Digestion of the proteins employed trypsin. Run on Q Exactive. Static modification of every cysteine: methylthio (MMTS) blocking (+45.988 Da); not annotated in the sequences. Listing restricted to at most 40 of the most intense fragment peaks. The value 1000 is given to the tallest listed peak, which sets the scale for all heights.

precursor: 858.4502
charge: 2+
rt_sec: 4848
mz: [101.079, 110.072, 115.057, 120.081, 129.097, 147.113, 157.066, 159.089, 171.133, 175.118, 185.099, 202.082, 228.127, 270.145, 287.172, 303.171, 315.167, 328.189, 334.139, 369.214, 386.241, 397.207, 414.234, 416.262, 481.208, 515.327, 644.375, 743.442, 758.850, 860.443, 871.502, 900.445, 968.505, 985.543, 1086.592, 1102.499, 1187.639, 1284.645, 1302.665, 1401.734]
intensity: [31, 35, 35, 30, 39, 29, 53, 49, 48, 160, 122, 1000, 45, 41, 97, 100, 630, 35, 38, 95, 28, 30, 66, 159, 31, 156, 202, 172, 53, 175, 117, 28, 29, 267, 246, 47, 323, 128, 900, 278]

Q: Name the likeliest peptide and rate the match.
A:
* SNLVDTTNQVEVLQR (confidence 99%)

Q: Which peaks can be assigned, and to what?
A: y1 = 175.12, b2 = 202.08, a3 = 287.17, b3 = 315.17, int(LVD) = 328.19, a4 = 386.24, b4-17 = 397.21, b4 = 414.23, y3 = 416.26, y4 = 515.33, y5 = 644.38, y6 = 743.44, y7 = 871.50, y8 = 985.54, y9 = 1086.59, y10 = 1187.64, y11-18 = 1284.65, y11 = 1302.67, y12 = 1401.73